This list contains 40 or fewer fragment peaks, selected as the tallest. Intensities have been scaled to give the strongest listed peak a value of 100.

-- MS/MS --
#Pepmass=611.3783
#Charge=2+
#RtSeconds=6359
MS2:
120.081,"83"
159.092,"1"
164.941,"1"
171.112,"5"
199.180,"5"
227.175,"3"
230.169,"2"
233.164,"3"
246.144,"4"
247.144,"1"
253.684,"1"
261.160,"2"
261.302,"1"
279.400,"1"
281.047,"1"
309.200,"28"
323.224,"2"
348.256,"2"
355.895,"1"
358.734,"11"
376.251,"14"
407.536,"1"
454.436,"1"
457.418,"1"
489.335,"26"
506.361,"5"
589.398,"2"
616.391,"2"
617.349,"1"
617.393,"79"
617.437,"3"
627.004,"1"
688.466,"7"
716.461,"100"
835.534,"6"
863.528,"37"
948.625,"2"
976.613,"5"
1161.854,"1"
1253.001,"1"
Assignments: y3 +LGG 246.14, b1 +(+304.21)-A 376.25, b2 +I 489.34, b3 +Q 617.39, b4 +V 716.46, b5 +F 863.53, b6 +L 976.61, a1 348.26, a3 589.40, a4 688.47, a5 835.53, int(LG) 171.11, int(LL-CO) 199.18, int(LL) 227.18, int(FL-CO) 233.16, int(VF) 247.14, int(FL) 261.16, F immonium 120.08
Sequence: (+304.21)-AIQVFLLGG (prob. 0.99)
Modified residues: a TMTpro tag on the N-terminus
Mass error: -2.7 ppm
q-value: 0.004
Source protein: Laminin subunit alpha-5 (LAMA5, O15230)
Observed mass: 1220.742 Da
Order taken from the database: L7-G9

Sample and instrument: The sample was taken from Homo sapiens. Peptides were produced with trypsin as the protease. Instrument: Orbitrap Exploris 480 (fragmentation by HCD).